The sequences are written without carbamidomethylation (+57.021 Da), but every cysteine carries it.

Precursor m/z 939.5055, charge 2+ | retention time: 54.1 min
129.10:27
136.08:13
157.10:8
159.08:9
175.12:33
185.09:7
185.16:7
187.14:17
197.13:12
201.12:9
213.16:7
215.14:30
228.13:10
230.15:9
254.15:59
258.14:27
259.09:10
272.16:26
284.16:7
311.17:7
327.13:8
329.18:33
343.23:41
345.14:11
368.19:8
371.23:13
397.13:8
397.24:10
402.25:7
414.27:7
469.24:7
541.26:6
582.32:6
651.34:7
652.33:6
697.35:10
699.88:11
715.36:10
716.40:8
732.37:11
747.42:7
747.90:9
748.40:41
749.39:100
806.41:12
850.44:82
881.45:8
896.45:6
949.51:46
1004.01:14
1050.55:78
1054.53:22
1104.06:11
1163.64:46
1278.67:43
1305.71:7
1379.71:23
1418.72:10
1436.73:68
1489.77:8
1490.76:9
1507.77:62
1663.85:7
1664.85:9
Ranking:
- ITGVAGTDLTVTPSYNLR: 0.99
PTMs: none | Theoretical neutral mass: 1876.9894 Da | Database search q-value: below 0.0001 | Order not shown by the fragments: I1-T2, S14-Y15, N16-L17
Peak annotations:
129.10:27 internal GV-CO
136.08:13 Y immonium
157.10:8 internal GV
159.08:9 internal TG
175.12:33 y1
185.09:7 internal PS
185.16:7 ?
187.14:17 a2
197.13:12 b2-H2O
201.12:9 internal TV
213.16:7 ?
215.14:30 b2
228.13:10 internal NL
230.15:9 ?
254.15:59 b3-H2O
258.14:27 internal TGV
259.09:10 ?
272.16:26 b3
284.16:7 ?
311.17:7 ?
327.13:8 ?
329.18:33 internal TGVA
343.23:41 a4
345.14:11 internal AGTD
368.19:8 ?
371.23:13 b4
397.13:8 ?
397.24:10 ?
402.25:7 y3
414.27:7 ?
469.24:7 ?
541.26:6 ?
582.32:6 y10 2+
651.34:7 ?
652.33:6 y5
697.35:10 b8-H2O
699.88:11 ?
715.36:10 b8
716.40:8 ?
732.37:11 y6-NH3
747.42:7 ?
747.90:9 ?
748.40:41 ?
749.39:100 y6
806.41:12 ?
850.44:82 y7
881.45:8 ?
896.45:6 ?
949.51:46 y8
1004.01:14 ?
1050.55:78 y9
1054.53:22 ?
1104.06:11 ?
1163.64:46 y10
1278.67:43 y11
1305.71:7 ?
1379.71:23 y12
1418.72:10 y13-H2O
1436.73:68 y13
1489.77:8 y14-H2O
1490.76:9 y14-H2O 13C
1507.77:62 y14
1663.85:7 y16
1664.85:9 y16 13C

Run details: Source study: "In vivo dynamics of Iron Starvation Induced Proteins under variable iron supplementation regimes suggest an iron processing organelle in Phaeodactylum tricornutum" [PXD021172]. Organism(s): Phaeodactylum tricornutum. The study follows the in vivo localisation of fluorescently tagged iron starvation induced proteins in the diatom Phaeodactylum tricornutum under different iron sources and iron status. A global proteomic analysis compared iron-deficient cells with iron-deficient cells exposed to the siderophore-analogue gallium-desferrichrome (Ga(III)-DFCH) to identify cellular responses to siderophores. Proteins were subjected to digestion with trypsin. The experiment used Q Exactive Plus as its mass spectrometer.